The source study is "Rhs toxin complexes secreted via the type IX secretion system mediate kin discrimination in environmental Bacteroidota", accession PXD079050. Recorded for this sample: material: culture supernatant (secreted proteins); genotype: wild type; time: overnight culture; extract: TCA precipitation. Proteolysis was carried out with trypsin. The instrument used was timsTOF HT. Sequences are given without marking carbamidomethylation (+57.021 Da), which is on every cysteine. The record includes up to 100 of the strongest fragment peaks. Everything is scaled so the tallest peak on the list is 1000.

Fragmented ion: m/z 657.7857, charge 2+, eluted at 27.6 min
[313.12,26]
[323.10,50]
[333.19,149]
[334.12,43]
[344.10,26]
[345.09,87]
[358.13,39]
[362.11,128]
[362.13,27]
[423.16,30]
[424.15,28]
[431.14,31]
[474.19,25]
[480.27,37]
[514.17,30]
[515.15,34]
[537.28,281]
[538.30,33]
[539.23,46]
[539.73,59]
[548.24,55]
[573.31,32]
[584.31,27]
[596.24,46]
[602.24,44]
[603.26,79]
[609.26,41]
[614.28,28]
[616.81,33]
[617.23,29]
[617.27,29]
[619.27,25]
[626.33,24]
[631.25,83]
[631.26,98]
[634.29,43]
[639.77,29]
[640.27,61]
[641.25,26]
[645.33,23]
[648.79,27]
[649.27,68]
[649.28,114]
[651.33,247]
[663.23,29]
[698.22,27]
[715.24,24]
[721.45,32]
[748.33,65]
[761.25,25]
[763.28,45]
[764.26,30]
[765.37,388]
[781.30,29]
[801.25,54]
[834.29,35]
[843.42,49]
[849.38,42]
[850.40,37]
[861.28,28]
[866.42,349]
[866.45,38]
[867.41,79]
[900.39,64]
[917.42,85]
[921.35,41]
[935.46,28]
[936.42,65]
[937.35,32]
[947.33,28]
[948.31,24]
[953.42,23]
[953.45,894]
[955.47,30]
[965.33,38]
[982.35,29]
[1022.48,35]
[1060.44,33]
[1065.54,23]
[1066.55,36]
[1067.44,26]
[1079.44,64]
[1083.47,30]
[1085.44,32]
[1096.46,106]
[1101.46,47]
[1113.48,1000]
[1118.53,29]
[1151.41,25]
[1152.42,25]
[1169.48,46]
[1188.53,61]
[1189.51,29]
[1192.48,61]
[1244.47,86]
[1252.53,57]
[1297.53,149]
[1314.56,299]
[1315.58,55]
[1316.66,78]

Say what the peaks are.
y(2) = 333.19, a(3) = 334.12, b(3)-H2O = 344.10, b(3)-NH3 = 345.09, b(3) = 362.11, b(4)-H2O = 431.14, y(4) = 537.28, y(9)-H2O++ = 548.24, y(5)-NH3 = 634.29, parent-NH3++ = 649.27, y(5) = 651.33, b(7)-NH3 = 761.25, y(6) = 765.37, y(7)-NH3 = 849.38, y(7) = 866.42, y(8)-NH3 = 936.42, y(8) = 953.45, b(9)-NH3 = 965.33, y(9)-NH3 = 1096.46, y(9) = 1113.48, b(10)-NH3 = 1151.41, b(10)-NH3 isotope = 1152.42, parent = 1314.56

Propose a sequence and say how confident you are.
SNCSTNNGFWK (almost certain, 99%)